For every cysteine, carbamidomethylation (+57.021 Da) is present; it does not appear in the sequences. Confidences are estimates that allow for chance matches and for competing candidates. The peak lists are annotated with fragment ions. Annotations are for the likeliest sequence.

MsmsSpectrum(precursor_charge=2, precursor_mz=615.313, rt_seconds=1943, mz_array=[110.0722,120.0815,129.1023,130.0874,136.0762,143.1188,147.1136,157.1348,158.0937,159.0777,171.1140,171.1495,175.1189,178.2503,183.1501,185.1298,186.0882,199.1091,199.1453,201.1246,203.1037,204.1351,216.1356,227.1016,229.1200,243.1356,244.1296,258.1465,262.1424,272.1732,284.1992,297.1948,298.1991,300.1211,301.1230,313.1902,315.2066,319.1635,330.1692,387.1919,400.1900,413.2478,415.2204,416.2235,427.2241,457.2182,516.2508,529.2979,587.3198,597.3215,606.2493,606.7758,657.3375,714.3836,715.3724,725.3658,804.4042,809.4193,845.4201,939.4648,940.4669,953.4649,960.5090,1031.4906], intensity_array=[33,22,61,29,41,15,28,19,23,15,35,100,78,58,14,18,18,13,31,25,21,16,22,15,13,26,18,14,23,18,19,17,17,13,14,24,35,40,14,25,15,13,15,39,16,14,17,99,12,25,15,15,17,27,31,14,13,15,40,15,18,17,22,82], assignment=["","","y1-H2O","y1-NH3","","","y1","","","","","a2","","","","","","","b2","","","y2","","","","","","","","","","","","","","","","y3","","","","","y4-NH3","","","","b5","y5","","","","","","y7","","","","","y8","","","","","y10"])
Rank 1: VVN[Deamidated]AMGQPIDGK
ID confidence: 85%
Modifications: deamidation on N3; Explained intensity: 35%; Bond coverage: 7 of 11; Neutral mass: 1228.611 Da; Residues the ladder does not order: N3-A4, G6-Q7, P8-I9

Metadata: Organism(s): Moorella thermoacetica ATCC 39073. enzyme=trypsin. The instrument in this experiment was Orbitrap Fusion Lumos; ions were fragmented by HCD.